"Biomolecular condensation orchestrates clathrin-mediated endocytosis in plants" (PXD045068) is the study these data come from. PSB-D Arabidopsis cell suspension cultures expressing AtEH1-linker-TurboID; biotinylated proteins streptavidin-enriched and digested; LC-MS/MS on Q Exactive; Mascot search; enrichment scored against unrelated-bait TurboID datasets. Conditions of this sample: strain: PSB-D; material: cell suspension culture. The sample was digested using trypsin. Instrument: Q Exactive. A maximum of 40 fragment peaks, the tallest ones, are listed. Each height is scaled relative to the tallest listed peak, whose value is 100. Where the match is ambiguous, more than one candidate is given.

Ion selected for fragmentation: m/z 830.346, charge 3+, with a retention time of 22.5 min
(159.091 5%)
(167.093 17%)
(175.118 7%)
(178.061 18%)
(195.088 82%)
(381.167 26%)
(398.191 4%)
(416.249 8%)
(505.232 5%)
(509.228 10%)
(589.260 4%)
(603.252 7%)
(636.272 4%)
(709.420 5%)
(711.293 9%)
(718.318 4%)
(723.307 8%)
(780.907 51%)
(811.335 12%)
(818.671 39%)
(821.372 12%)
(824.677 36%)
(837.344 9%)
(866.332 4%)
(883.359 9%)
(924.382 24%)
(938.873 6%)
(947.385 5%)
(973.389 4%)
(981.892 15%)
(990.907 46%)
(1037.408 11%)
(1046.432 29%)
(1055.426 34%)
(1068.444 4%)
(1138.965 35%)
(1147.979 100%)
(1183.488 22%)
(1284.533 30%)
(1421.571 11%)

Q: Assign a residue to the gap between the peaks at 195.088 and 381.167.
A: The distance between the peaks is 186.079, which fits the residue mass of tryptophan (W), 186.079.

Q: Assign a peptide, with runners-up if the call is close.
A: GHWQSQSQEHTQMSNSMSNER (near certain)

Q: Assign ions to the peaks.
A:
y19++: 1147.979
b2: 195.088
y17++: 990.907
p-NH3+++: 824.677
y19-H2O++: 1138.965
y9: 1055.426
y11: 1284.533
y18-NH3++: 1046.432
b3: 381.167
y8: 924.382
y10: 1183.488
a2: 167.093
y17-H2O++: 981.892
b7: 811.335
y9-H2O: 1037.408
y12: 1421.571
b4: 509.228
y7: 837.344
y15++: 883.359
y12++: 711.293
y6: 723.307
b10++: 603.252
y1: 175.118
y16-NH3++: 938.873
y4: 505.232
y16++: 947.385
Imm-W: 159.091
y5: 636.272
b9: 1068.444

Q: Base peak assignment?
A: At m/z 1147.979: y19++, corresponding to the last 19 residues (WQSQSQEHTQMSNSMSNER), charge 2+.

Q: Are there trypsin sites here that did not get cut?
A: No site was missed.